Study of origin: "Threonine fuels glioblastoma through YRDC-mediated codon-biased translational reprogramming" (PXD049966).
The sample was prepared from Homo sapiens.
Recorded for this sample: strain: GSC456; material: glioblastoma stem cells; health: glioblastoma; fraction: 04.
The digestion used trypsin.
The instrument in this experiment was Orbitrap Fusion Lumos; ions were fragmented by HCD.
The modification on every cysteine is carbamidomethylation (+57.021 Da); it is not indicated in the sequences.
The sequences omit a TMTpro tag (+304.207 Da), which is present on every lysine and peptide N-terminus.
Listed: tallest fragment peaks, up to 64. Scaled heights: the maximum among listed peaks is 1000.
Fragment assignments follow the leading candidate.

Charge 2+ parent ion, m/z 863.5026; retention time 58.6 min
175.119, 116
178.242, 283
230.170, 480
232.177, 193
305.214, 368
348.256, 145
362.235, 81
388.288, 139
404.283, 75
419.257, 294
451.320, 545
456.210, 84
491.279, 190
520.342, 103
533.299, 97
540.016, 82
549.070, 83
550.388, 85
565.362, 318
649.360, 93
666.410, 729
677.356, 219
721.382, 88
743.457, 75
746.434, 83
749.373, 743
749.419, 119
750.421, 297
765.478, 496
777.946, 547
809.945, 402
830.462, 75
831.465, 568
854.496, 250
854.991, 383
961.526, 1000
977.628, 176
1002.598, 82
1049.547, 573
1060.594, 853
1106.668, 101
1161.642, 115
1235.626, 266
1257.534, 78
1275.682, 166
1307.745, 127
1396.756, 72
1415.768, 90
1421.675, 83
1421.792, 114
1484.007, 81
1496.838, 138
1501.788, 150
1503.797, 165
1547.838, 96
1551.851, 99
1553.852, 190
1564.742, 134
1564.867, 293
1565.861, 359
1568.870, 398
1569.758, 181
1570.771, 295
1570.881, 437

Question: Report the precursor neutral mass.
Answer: A neutral mass of 1724.991 Da follows from (m/z − 1.00728) × 2.

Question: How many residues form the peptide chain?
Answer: 11 residues long.

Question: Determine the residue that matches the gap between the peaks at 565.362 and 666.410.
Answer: The gap equals 101.048 and corresponds to threonine (T), which has a residue mass of 101.048.

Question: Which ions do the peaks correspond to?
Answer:
451.320 → y1
565.362 → y2
666.410 → y3
765.478 → y4
977.628 → y6
1106.668 → y7
1307.745 → y10
419.257 → b1
533.299 → b3
749.373 → b5
961.526 → b7
1060.594 → b8
1161.642 → b9
1275.682 → b10
721.382 → a5
854.496 → precursor-H2O++
854.991 → precursor-NH3++
305.214 → intact tag

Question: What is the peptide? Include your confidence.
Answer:
* NGGSEIVVTNK, probability 99%

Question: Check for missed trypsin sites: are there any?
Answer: It has none.

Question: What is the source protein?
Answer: E3 ubiquitin-protein ligase NEDD4 (NEDD4, P46934), residues 1136 to 1146.

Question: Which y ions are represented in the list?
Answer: y1, y2, y3, y4, y6, y7 and y10.